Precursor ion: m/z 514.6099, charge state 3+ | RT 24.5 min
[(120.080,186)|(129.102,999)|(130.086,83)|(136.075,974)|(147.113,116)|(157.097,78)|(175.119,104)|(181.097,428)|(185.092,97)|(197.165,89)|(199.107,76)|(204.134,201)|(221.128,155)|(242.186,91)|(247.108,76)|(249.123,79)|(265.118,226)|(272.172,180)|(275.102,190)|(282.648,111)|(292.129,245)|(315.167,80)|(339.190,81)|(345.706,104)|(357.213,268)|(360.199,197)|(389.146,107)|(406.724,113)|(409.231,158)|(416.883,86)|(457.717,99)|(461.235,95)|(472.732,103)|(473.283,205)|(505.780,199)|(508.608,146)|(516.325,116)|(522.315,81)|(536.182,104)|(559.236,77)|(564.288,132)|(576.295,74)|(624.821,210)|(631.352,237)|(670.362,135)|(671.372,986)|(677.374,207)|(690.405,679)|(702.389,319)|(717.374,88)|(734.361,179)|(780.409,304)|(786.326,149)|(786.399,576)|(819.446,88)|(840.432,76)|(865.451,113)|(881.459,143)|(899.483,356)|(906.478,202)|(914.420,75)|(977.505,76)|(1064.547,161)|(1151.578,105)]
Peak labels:
| m/z | ion |
|---|---|
| 147.113 | y1 +K |
| 516.325 | y4 +NVR |
| 631.352 | y5 +D |
| 702.389 | y6 +A |
| 865.451 | y7 +Y |
| 564.288 | b4 |
| 282.648 | b4++ |
| 677.374 | b5 +L |
| 339.190 | b5++ |
| 840.432 | b6 +Y |
| 129.102 | y1-H2O |
| 130.086 | y1-NH3 |
| 508.608 | parent-H2O+++ |
| 136.075 | immonium Y |
Peptide candidates: {"(+42.01)-HRVELYADNVRK": "speculative"}

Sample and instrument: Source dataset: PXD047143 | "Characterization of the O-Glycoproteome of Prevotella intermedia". Organism of origin: Prevotella intermedia ATCC 25611 = DSM 20706. Experimental condition: strain: ATCC 25611. The digest was prepared with trypsin. Data were collected on Orbitrap Fusion Lumos.